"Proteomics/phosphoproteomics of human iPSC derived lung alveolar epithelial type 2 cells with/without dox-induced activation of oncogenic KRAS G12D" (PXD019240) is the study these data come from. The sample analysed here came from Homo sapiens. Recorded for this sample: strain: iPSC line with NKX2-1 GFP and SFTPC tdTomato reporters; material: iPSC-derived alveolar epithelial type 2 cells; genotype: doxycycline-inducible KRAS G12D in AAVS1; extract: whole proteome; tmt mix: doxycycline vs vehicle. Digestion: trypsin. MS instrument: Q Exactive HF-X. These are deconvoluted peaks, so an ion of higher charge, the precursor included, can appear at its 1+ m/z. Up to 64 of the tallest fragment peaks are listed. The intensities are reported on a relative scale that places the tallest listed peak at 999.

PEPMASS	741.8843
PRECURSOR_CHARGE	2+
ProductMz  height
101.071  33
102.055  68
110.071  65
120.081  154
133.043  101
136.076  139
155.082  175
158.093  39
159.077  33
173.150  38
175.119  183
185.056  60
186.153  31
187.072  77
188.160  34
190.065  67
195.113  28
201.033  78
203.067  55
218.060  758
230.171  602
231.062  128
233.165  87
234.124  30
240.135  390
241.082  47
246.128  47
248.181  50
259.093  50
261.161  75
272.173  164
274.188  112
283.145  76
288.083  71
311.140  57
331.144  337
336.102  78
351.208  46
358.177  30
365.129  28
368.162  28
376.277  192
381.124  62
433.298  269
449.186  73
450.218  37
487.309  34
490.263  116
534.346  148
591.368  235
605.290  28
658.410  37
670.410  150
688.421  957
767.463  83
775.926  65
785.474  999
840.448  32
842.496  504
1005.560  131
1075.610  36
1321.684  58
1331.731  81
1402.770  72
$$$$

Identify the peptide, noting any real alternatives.
- GC[Carbamidomethyl]LFYGPPGTGK[TMT6plex], probability 99%

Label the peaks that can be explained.
785.474 -> y6 | 688.421 -> y5 | 218.060 -> b2 | 230.171 -> cleaved tag | 842.496 -> y7 | 331.144 -> b3 | 433.298 -> y2 | 591.368 -> y4 | 376.277 -> y1 | 155.082 -> int. GP | 120.081 -> imm F | 670.410 -> y5-H2O | 534.346 -> y3 | 136.076 -> imm Y | 1005.560 -> y8 | 133.043 -> imm C(cam) | 233.165 -> int. LF-CO | 767.463 -> y6-H2O | 283.145 -> int. FY-CO | 261.161 -> int. LF | 190.065 -> a2 | 311.140 -> int. FY | 159.077 -> int. GT | 195.113 -> int. PP | 368.162 -> int. FYG

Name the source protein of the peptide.
ATPase family AAA domain-containing protein 2B (ATAD2B, Q9ULI0), residues 436 to 447 (not unique: other genes encoding it, 1).

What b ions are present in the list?
b2 and b3.

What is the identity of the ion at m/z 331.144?
The ion at m/z 331.144 is b3, corresponding to the first 3 residues (GCL), charge 1+.